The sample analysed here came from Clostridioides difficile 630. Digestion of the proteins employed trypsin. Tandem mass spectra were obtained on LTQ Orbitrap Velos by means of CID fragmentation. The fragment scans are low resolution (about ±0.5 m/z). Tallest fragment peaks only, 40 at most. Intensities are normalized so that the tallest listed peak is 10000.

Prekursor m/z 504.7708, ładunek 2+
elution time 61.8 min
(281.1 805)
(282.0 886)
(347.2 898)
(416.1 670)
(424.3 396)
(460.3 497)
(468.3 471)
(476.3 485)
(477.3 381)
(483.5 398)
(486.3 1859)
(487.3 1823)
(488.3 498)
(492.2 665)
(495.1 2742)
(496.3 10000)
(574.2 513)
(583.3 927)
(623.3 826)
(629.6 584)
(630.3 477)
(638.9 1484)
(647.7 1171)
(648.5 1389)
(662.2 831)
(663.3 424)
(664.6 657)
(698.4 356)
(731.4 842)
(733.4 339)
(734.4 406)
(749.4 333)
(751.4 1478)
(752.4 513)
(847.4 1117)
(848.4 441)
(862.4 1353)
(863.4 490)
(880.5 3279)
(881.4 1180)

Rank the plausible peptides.
KEQFESLK (confidence 99%)

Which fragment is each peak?
880.5 [y_7] | 751.4 [y_6] | 862.4 [b_7] | 881.4 [y_7 isotope] | 347.2 [y_3] | 731.4 [b_6-H2O] | 662.2 [b_5] | 623.3 [y_5] | 752.4 [y_6 isotope] | 476.3 [y_4] | 663.3 [b_5 isotope] | 734.4 [y_6-NH3] | 733.4 [y_6-H2O] | 749.4 [b_6]

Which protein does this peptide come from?
DUF4132 domain-containing protein (CD630_03400, Q18D80), residues 415 to 422.